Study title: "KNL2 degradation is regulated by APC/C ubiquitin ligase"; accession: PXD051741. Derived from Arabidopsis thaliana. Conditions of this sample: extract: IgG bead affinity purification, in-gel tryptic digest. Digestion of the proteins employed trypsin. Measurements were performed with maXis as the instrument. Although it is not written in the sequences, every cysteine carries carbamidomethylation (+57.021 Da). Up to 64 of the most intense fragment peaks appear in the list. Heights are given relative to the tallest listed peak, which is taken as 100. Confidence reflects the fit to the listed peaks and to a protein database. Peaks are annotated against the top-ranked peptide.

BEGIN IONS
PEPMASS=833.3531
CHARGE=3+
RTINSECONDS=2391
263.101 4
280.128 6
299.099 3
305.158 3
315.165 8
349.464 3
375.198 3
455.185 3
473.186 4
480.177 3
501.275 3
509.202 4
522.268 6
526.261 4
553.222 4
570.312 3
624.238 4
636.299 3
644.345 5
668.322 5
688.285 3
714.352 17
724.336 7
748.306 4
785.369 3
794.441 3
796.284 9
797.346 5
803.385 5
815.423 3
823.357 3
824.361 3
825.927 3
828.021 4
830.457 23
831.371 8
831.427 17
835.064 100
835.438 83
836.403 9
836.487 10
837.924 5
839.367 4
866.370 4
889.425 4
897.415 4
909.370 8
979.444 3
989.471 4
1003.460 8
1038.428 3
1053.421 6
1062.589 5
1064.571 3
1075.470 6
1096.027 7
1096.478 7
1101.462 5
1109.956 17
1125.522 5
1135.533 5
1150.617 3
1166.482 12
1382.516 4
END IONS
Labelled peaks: {"b20++": 1109.956, "b7": 796.284, "b8": 909.370, "y9": 1003.460, "b19++": 1053.421, "y2": 280.128, "b20-NH3++": 1101.462, "b4": 509.202, "b13++": 748.306, "y2-NH3": 263.101, "b5": 624.238, "y8": 889.425, "b12": 1382.516, "y7-NH3": 785.369, "b9": 1038.428, "b8++": 455.185}
Candidates, best first: {"HQNEDGDLEDDNINSSHQGINF": "90%"}
Theoretical neutral mass: 2497.0378 Da; Explained intensity: 17%; Cleavages seen: 10 of 21; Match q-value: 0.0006; Precursor neutral mass: 2497.037 Da; Cleavage: one end was not made by the enzyme; Stretches of unproven order: H1-E4, G6-D7, D10-N12, S15-G19, N21-F22